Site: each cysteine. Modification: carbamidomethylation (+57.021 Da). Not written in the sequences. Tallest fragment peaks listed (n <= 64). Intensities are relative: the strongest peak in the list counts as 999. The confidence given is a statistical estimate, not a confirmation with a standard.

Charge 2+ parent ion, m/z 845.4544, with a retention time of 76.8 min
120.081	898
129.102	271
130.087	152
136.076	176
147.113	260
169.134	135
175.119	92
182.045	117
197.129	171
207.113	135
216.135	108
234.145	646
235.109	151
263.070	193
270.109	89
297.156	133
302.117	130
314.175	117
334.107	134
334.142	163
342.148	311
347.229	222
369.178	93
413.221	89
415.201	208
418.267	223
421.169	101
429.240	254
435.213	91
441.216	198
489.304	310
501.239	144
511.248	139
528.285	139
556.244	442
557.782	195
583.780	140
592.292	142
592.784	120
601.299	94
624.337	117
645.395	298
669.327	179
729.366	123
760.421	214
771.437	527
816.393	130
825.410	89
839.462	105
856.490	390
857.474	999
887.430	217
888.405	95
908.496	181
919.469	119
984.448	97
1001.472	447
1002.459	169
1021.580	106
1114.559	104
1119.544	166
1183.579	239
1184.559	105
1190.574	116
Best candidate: (pyro)-QMVVDIIHPGVANVSK (0.99)
Modifications: cyclisation to pyroglutamate on the N-terminus | Bond coverage: 8 of 15 | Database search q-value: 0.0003 | Source protein: 40S ribosomal protein S24 (Esi_0002_0192, D7FQ68) | Measured neutral mass: 1688.894 Da | Residues whose order the peaks leave open: Q1-V3, P9-V14
Annotation:
129.10 → y1-H2O
130.09 → y1-NH3
147.11 → y1
216.14 → y2-H2O
234.15 → y2
342.15 → b3
413.22 → a4
441.22 → b4
556.24 → b5
669.33 → b6
771.44 → y8
908.50 → y9
919.47 → b8
1021.58 → y10

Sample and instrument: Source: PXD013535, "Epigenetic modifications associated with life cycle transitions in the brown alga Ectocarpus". This sample is of Ectocarpus siliculosus origin. Conditions of this sample: strain: Ec32; material: histones from isolated nuclei; extract: acid-extracted histones, SDS-PAGE gel band, protease digest. Peptides were generated by digestion with trypsin. Note that the data were acquired on Q Exactive HF-X with HCD fragmentation.